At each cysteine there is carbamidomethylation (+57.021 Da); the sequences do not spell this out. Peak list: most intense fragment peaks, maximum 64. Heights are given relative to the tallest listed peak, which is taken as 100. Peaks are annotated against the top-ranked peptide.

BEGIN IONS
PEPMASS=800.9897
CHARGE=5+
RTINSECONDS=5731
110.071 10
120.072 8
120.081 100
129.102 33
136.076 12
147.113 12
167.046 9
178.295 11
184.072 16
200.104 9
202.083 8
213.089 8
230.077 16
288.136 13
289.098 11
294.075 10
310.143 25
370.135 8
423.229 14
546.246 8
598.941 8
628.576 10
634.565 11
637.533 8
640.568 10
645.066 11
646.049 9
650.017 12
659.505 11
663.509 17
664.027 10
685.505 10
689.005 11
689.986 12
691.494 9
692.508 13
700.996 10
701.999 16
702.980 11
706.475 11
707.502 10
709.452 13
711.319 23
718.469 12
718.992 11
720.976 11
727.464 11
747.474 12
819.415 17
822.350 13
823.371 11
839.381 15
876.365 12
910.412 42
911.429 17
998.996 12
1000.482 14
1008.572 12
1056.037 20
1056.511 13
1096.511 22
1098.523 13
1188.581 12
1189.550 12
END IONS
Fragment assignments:
147.113,y1 +K
310.143,y2 +M[Dioxidation]
423.229,y3 +L
711.319,y5 +CQ
839.381,y6 +Q
910.412,y7 +A
1096.511,y9 +SV
230.077,b2 +ND
129.102,y1-H2O
822.350,y6-NH3
370.135,b4-H2O
202.083,a2
120.081,F immonium
136.076,Y immonium
Rank 1: NDGTFIGYKERPQDVDQREAPLNNFSVAQCQLM[Dioxidation]K
Est. probability: 40%
Not ruled out: none

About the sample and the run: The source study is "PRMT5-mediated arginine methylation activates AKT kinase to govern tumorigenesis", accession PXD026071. Sample origin: Homo sapiens. Conditions of this sample: strain: HEK293T; material: cells; genotype: HA-AKT1 overexpression; time: 48 h post transfection; extract: HA immunoprecipitation, AKT1 gel band. Peptides were generated by digestion with trypsin. The instrument was Orbitrap Fusion Lumos, and the fragmentation method was HCD.